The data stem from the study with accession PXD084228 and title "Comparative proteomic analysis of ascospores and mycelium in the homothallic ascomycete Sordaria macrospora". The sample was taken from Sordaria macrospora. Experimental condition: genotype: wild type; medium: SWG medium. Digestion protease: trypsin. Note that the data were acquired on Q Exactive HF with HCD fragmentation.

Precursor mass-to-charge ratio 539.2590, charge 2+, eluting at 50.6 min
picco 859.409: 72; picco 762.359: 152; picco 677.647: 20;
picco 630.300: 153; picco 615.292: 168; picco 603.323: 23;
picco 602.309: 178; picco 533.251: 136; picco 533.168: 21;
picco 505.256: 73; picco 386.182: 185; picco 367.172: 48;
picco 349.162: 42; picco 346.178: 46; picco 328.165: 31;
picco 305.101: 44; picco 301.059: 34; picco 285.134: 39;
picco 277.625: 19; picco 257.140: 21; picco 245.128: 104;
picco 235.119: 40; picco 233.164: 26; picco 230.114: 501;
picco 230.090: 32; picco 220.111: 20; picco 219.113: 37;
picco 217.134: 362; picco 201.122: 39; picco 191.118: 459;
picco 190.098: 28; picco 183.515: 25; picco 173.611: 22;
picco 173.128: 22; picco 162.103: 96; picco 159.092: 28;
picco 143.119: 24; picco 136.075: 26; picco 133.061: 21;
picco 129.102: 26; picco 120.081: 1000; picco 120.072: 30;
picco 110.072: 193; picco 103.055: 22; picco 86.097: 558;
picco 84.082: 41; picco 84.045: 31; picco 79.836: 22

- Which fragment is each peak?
  110.072 → imm H
120.081 → imm F
133.061 → y1
191.118 → a2
217.134 → int(FP-CO)
219.113 → b2
230.114 → y2
235.119 → int(HP)
245.128 → int(FP)
257.140 → int(FH-CO)
285.134 → int(FH)
328.165 → int(PFT-H2O)
346.178 → int(PFT)
349.162 → y3-H2O
367.172 → y3
386.182 → int(TFH)
533.251 → int(FTFH)
615.292 → y5
630.300 → int(PFTFH)
762.359 → y6
859.409 → y7

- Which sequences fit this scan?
  AFPFTFHPN - 98%

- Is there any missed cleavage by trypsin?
  None were missed.

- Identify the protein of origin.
  N-acetyltransferase domain-containing protein (SMACR_12102, A0A8S9A360), residues 66 to 74.

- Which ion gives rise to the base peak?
  It is imm F at m/z 120.081: the immonium ion of phenylalanine.